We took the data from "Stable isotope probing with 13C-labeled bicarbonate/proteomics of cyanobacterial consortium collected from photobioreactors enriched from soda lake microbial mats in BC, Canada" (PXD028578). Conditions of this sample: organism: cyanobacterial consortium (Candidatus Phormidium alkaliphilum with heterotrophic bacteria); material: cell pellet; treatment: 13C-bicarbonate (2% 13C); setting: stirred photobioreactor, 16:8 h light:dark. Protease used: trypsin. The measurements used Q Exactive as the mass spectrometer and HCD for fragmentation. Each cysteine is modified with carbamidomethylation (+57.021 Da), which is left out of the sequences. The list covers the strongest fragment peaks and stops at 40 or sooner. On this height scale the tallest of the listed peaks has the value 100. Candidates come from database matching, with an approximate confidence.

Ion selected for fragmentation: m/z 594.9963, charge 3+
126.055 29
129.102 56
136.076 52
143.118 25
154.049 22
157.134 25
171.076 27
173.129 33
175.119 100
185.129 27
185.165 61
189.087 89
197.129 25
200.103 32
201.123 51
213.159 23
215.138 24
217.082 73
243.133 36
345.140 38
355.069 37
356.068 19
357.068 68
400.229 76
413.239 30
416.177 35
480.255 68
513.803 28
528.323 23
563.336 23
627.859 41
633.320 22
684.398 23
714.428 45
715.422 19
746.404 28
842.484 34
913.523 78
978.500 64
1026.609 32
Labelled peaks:
  175.119 y1
  400.229 y3
  528.323 y4
  714.428 y6
  842.484 y7
  913.523 y8
  1026.609 y9
  513.803 y9^2
  563.336 y10^2
  684.398 y12^2
  217.082 b2
  345.140 b3
  416.177 b4
  413.239 y7-17^2
  189.087 a2
  157.134 internal-IA-28
  185.129 internal-IA
  185.165 internal-VI-28
  200.103 internal-QA
  213.159 internal-VI
  215.138 internal-VE[Methyl]-28
  243.133 internal-VE[Methyl]
Possible peptides:
#1 SEQAVE[Methyl]VIAQSVKPQR - 70%
Observed mass: 1781.967 Da